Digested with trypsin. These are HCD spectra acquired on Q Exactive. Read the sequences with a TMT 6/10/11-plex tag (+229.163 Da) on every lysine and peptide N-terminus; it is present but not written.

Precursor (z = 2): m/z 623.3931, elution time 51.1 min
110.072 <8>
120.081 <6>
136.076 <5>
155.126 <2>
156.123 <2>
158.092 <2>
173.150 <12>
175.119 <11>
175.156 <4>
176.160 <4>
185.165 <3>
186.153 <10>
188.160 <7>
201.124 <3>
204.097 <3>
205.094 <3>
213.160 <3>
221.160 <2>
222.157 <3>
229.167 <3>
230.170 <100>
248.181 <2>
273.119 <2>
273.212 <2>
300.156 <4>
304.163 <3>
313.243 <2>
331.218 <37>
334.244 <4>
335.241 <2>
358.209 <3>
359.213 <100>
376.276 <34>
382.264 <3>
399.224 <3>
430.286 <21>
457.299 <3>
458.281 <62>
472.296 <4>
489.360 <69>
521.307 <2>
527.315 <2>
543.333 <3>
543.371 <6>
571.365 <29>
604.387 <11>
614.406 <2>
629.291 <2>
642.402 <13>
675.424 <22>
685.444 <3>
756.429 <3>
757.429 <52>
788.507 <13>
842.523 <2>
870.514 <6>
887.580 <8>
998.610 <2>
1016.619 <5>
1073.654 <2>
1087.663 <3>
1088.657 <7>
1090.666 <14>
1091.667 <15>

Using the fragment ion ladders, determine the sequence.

The precursor at m/z 623.3931 with charge 2+ has a neutral mass of 1244.772 Da.

The y-ion series, read from the C-terminus, with a start of 19.018 (water plus a proton):
y1 376.276: +357.258 = K(+229.16)
y2 489.360: +113.084 = L/I
y3 604.387: +115.027 = D
y4 675.424: +71.037 = A
y5 788.507: +113.083 = L/I
y6 887.580: +99.073 = V
MH+ exceeds the last y ion by 358.20, corresponding to E with the terminal +229.16

b ladder from the N-terminus, baseline proton = 1.007:
b1 359.213: +358.206 = E with the terminal +229.16
b2 458.281: +99.068 = V
b3 571.365: +113.084 = L/I
b4 642.402: +71.037 = A
b5 757.429: +115.027 = D
b6 870.514: +113.085 = L/I
MH+ minus water minus the last b ion: 357.25 = K(+229.16)

Peptide: EVIADLK | calculated mass: 1244.775 Da. Caveat: nothing in these steps tells L from I.

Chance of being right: 99%
Labelled peaks:
internal-VI-CO: 185.165
internal-VI: 213.160
intact tag: 230.170
internal-IAD: 300.156
a1: 331.218
b1: 359.213
y1: 376.276
internal-VIAD: 399.224
a2: 430.286
b2: 458.281
y2: 489.360
a3: 543.371
b3: 571.365
y3: 604.387
a4: 614.406
b4: 642.402
y4: 675.424
b5: 757.429
y5: 788.507
a6: 842.523
b6: 870.514
y6: 887.580